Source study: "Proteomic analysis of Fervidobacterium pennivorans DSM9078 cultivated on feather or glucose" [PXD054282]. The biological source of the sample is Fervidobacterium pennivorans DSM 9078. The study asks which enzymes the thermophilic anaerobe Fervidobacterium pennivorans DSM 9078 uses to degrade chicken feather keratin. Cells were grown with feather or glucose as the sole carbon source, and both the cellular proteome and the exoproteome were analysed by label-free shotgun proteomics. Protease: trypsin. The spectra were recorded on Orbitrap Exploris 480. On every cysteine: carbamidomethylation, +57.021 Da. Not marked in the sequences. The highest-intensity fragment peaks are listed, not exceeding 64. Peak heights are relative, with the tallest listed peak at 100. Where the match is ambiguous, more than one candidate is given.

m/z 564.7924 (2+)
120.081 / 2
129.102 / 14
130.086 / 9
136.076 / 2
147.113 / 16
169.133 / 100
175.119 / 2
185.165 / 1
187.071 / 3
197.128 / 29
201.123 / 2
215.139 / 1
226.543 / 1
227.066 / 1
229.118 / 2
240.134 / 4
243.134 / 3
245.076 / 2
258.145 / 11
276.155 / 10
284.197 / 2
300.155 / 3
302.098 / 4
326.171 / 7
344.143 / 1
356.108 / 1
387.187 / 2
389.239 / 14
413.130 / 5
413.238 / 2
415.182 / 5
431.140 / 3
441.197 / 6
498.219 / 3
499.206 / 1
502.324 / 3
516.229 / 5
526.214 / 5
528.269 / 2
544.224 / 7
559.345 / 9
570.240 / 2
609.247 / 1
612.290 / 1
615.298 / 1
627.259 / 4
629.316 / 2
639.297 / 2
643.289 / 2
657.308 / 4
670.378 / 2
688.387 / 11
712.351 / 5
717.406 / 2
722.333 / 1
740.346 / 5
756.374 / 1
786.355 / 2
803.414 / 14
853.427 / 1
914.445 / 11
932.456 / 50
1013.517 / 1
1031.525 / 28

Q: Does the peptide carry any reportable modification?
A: Negative.

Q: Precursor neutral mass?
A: Subtract 1.00728 from the m/z and multiply the result by 2: 1127.570 Da.

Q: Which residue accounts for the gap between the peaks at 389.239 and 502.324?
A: Difference 113.085, in line with leucine or isoleucine (L/I) (residue mass 113.084).

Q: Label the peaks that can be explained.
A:
147.113 → y1 +K
276.155 → y2 +E
389.239 → y3 +L
502.324 → y4 +L
559.345 → y5 +G
688.387 → y6 +E
803.414 → y7 +D
932.456 → y8 +E
1031.525 → y9 +V
197.128 → b2 +PV
326.171 → b3 +E
441.197 → b4 +D
570.240 → b5 +E
627.259 → b6 +G
740.346 → b7 +L
853.427 → b8 +L
129.102 → y1-H2O
130.086 → y1-NH3
258.145 → y2-H2O
670.378 → y6-H2O
914.445 → y8-H2O
1013.517 → y9-H2O
609.247 → b6-H2O
722.333 → b7-H2O
169.133 → a2
712.351 → a7
187.071 → internal-EG
201.123 → internal-VE-CO
215.139 → internal-LE-CO
227.066 → internal-ED-H2O
229.118 → internal-VE
243.134 → internal-LE
245.076 → internal-ED
284.197 → internal-GLL
300.155 → internal-EGL
302.098 → internal-DEG
344.143 → internal-VED
413.238 → internal-EGLL
415.182 → internal-DEGL
431.140 → internal-EDEG

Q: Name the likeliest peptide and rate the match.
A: PVEDEGLLEK, 99%

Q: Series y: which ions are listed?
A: y1, y2, y3, y4, y5, y6, y7, y8 and y9.